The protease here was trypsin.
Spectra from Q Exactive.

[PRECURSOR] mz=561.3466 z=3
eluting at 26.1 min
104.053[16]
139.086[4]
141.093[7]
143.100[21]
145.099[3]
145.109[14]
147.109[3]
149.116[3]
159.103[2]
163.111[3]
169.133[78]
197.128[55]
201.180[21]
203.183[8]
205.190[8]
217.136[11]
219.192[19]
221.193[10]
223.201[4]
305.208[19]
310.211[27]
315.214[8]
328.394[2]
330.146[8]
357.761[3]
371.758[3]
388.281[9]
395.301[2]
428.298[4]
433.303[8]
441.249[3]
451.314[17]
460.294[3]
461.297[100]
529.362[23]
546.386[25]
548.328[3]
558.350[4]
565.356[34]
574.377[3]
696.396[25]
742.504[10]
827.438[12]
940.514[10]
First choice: IK[+304.2054]PVLMMNK[+304.2054]
Reliability: 98%
Elemental formula: C62[13C]14H136N18[15N]2O17S2; Mass error: -3.8 ppm; Share of listed intensity explained: 36%; Precursor neutral mass: 1681.018 Da
Peak identities: 451.314 = y(1), 565.356 = y(2), 696.396 = y(3), 827.438 = y(4), 940.514 = y(5), 546.386 = b(2), 742.504 = b(4), 371.758 = b(4)(2+), 428.298 = b(5)(2+), 433.303 = y(1)-H2O, 548.328 = y(2)-NH3, 529.362 = b(2)-NH3, 310.211 = int. PVL, 441.249 = int. PVLM, 104.053 = imm(M), 305.208 = intact tag